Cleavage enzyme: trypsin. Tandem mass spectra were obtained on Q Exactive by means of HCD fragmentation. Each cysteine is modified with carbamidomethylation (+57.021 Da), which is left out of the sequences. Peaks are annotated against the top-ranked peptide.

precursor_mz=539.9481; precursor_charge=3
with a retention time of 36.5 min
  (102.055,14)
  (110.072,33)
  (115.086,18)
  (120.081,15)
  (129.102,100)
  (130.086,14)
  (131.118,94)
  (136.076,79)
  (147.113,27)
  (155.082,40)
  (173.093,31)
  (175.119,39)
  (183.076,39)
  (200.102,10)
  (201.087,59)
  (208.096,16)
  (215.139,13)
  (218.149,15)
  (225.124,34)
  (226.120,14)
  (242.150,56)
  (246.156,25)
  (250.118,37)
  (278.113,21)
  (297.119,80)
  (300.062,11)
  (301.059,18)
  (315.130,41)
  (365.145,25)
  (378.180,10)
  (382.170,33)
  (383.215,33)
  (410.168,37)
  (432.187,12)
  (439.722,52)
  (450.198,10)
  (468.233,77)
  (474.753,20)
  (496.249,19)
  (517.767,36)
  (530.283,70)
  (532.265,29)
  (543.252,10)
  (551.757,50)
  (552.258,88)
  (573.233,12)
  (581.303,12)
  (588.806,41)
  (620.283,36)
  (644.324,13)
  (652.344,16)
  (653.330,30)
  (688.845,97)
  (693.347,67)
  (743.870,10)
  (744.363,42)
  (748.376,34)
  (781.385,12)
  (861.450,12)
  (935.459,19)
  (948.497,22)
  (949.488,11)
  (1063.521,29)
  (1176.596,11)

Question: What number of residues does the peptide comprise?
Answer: Length: 14 residues.

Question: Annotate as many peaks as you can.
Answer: 102.055 Imm-E, 129.102 y1-18, 130.086 y1-17, 147.113 y1, 218.149 y2, 225.124 b2-17, 242.150 b2, 378.180 y3, 474.753 y8(2+), 532.265 y9(2+), 588.806 y10(2+), 620.283 y5, 644.324 y11-18(2+), 653.330 y11(2+), 688.845 y12(2+), 743.870 y13-18(2+), 744.363 y13-17(2+), 748.376 y6, 861.450 y7, 948.497 y8, 1063.521 y9, 1176.596 y10

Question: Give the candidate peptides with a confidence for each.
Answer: LQAEIDSIKNQCAK
Confidence: very strong